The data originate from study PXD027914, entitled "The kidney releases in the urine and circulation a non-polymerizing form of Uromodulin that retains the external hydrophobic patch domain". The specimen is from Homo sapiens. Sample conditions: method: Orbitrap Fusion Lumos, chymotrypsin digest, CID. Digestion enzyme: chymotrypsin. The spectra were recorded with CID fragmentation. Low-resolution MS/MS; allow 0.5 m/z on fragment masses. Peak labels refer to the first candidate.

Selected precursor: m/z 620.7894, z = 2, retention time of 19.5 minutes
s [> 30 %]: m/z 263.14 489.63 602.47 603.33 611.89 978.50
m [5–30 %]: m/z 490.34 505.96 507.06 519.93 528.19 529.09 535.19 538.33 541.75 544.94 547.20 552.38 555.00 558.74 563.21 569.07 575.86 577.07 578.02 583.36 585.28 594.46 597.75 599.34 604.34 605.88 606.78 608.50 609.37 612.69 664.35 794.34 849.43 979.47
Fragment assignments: {"263.14": "y2", "489.63": "b9(2+)", "535.19": "b5", "538.33": "b10(2+)", "577.07": "y5", "578.02": "y5 M+1", "611.89": "precursor-H2O(2+)", "664.35": "b6", "849.43": "b8", "978.50": "b9", "979.47": "b9 M+1"}
Assignment: SPGRHEGQEPF
How sure: 99%
Precursor error: +0.8 ppm | Share of listed intensity explained: 52% | Taxon: Homo sapiens | Cleavage: one end was not made by the enzyme | Residues whose order the peaks leave open: S1-H5, G7-Q8